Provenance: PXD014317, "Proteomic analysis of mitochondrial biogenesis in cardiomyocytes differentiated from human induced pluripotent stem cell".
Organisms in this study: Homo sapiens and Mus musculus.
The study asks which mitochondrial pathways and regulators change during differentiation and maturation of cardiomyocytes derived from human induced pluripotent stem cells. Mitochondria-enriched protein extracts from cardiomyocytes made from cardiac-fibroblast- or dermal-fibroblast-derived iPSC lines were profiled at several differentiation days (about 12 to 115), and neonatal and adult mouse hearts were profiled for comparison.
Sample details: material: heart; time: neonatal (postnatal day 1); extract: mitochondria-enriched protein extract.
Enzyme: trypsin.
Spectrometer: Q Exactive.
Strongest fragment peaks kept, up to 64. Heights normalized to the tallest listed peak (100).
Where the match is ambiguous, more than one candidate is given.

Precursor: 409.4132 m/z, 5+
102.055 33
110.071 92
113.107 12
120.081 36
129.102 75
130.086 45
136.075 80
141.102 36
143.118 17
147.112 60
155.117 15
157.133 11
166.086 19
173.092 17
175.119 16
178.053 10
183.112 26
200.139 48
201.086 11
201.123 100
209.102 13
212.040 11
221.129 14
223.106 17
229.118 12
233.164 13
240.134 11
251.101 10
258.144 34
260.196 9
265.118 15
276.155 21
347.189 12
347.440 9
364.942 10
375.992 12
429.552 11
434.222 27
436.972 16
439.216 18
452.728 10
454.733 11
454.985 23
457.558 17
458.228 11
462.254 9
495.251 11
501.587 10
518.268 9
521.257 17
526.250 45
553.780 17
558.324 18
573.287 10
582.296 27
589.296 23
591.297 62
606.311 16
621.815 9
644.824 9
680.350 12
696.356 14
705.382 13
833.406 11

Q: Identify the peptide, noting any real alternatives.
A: NLASRPYSLHAHGLSYEK
Confidence: 99%
Alternative assignments: n/a

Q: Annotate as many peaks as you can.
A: y1 147.112, y2 276.155, y3 439.216, y4 526.250, y6 696.356, y7 833.406, y8++ 452.728, y9++ 521.257, y15+++ 582.296, y1-H2O 129.102, y1-NH3 130.086, y2-H2O 258.144, a2 200.139, imm E 102.055, imm H 110.071, imm Y 136.075

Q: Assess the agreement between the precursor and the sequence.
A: m/z calculated: 409.4140. Resulting error: -1.8 ppm.